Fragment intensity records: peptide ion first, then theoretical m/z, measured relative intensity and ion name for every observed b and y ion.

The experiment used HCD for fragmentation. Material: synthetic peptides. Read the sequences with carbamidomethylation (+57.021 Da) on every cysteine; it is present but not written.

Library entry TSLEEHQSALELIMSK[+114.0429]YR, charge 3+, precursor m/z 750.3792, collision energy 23
175.12 8 y1
189.09 2 b2
338.18 17 y2
399.70 8 y5²⁺
431.21 3 b4
456.24 8 y6²⁺
492.23 3 b9²⁺
512.78 10 y7²⁺
548.77 7 b10²⁺
577.31 5 y8²⁺
580.32 15 y3
613.29 67 b11²⁺
667.35 58 y4
669.83 81 b12²⁺
712.88 5 y11²⁺
726.37 44 b13²⁺
791.89 7 b14²⁺
798.39 100 y5
835.41 6 b15²⁺
909.96 5 y14²⁺
911.48 41 y6
956.48 4 b16²⁺
974.48 4 y15²⁺
983.44 9 b9
1024.56 15 y7
1031.03 5 y16²⁺
1096.53 10 b10
1153.60 8 y8
1225.57 24 b11
1338.65 21 b12
1451.74 7 b13

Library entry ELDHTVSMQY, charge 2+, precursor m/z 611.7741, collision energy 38
182.08 100 y1
310.14 10 y2
348.17 2 b6²⁺
495.22 44 b4
596.27 66 b5
695.34 33 b6
728.33 16 y6
782.37 62 b7
913.41 11 b8
1041.47 4 b9

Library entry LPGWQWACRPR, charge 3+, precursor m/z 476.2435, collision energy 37
175.12 12 y1
211.14 3 b2
272.17 14 y2
330.17 2 y5²⁺
423.21 10 y6²⁺
428.27 1 y3
487.24 17 y7²⁺
580.28 20 y8²⁺
588.30 1 y4
608.79 100 y9²⁺
657.32 28 y10²⁺
659.34 4 y5
845.42 5 y6
973.48 1 y7

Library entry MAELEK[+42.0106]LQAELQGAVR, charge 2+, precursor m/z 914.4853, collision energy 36
175.12 25 y1
203.08 41 b2
274.19 9 y2
332.13 60 b3
345.22 5 y3
402.25 27 y4
445.21 12 b4
530.30 18 y5
574.25 6 b5
643.39 41 y6
744.36 5 b6
772.43 35 y7
843.47 67 y8
857.44 2 b7
971.53 99 y9
1084.61 100 y10
1254.72 55 y11
1383.76 39 y12
1496.84 10 y13

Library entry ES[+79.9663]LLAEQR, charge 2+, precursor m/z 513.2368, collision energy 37
175.12 20 y1
297.05 2 b2
303.18 37 y2
432.22 28 y3
503.26 100 y4
616.34 51 y5
729.43 5 y6

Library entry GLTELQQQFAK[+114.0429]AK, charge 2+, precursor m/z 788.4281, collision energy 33
147.11 23 y1
171.11 43 b2
218.15 58 y2
272.16 51 b3
401.20 53 b4
460.29 87 y3
514.29 32 b5
531.32 91 y4
531.79 4 y8²⁺
588.33 9 y9²⁺
642.35 13 b6
652.85 3 y10²⁺
678.39 100 y5
703.38 7 y11²⁺
759.92 2 y12²⁺
770.40 14 b7
806.45 72 y6
898.46 10 b8
934.51 90 y7
1045.53 75 b9
1062.57 97 y8
1116.57 2 b10
1175.65 58 y9
1304.70 23 y10
1358.71 3 b11
1405.74 10 y11